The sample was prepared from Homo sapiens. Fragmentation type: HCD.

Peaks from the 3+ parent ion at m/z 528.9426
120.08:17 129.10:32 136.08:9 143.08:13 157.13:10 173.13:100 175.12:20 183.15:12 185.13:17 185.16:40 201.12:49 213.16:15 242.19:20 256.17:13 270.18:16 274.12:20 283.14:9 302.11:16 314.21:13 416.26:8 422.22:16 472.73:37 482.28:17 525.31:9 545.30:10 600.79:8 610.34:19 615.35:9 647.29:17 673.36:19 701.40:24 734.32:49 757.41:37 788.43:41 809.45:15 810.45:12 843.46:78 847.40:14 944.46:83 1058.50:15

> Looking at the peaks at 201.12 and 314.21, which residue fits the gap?
The residue matching the gap of 113.09 is leucine or isoleucine (L/I), residue mass 113.08.

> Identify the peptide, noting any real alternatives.
- SILAAANPISGHYDR (prob. 0.99)

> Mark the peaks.
173.13 → a_2
944.46 → y_8
734.32 → y_6
201.12 → b_2
472.73 → y_8²⁺
175.12 → y_1
647.29 → y_5
185.13 → internal-LA
1058.50 → y_9
847.40 → y_7
143.08 → internal-AA
314.21 → b_3
256.17 → internal-LAA
157.13 → internal-LA-CO
136.08 → immonium Y
283.14 → internal-ANP
600.79 → y_11²⁺